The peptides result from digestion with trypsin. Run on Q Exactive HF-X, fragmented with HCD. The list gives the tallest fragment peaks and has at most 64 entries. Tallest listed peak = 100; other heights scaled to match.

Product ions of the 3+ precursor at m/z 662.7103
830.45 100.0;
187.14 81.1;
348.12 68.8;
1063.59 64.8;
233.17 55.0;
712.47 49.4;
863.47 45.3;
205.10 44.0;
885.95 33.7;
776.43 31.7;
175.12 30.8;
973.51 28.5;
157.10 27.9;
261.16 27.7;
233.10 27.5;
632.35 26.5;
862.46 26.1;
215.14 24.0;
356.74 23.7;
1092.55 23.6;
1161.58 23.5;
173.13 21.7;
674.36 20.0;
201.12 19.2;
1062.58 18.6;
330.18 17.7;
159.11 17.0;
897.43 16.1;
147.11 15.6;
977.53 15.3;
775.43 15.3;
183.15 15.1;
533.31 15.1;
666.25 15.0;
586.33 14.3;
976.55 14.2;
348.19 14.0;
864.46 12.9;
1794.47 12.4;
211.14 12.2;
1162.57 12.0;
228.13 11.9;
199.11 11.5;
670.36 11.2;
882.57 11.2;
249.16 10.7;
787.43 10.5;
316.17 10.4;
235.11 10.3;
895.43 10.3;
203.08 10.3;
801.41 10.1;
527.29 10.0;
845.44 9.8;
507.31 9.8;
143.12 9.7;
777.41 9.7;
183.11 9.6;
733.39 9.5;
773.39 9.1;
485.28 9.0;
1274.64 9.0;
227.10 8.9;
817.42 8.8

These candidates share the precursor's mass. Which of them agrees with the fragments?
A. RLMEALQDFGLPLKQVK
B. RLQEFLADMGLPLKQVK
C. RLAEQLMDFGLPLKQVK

B (RLQEFLADMGLPLKQVK). For the b and y ions, the match counts are 7 for A, 11 for B and 6 for C.

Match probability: 0.99
Peak annotations:
y1: 147.11
y6++: 356.74
y9++: 507.31
b4: 527.29
b5: 674.36
y6: 712.47
b6: 787.43
b15-NH3++: 862.46
y8: 882.57
b8: 973.51
b10: 1161.58
b11: 1274.64
Likely co-fragmented peptide: TMDFPTPAAAFR/2 at m/z 662.82, with y1 175.12, b2 233.10, b3 348.12, y6 632.35, y7 733.39, y8 830.45, y10 1092.55